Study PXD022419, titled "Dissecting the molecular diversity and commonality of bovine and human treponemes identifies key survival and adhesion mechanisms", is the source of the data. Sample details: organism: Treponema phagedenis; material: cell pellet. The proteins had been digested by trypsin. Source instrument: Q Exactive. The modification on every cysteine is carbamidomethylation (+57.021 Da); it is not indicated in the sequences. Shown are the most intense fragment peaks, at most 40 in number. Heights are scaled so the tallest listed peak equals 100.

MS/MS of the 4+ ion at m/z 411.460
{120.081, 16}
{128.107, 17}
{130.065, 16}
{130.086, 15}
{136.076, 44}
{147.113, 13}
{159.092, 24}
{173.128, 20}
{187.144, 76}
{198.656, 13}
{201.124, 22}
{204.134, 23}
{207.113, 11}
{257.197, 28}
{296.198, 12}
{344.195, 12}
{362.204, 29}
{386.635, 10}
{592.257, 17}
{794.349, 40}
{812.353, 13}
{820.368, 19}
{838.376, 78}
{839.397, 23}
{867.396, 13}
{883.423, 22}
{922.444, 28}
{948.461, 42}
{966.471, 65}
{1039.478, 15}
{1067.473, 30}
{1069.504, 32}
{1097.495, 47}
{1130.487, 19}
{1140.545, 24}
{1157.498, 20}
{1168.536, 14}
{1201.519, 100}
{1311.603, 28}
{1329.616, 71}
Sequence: VTIAYEPVWAIGTGK and a calcium ion in place of two protons (+37.947 Da), position not fixed by the fragments - probable
Fragment assignments:
* 130.09 = y(1)-NH3
* 136.08 = imm Y
* 147.11 = y(1)
* 159.09 = imm W
* 173.13 = a(2)
* 201.12 = b(2)
* 204.13 = y(2)
* 296.20 = b(3)-H2O
* 344.20 = y(4)-H2O
* 362.20 = y(4)
* 812.35 = b(7)
* 1069.50 = a(9)
* 1097.50 = b(9)
* 1140.55 = a(10)
* 1168.54 = b(10)
* 1311.60 = y(12)-H2O
* 1329.62 = y(12)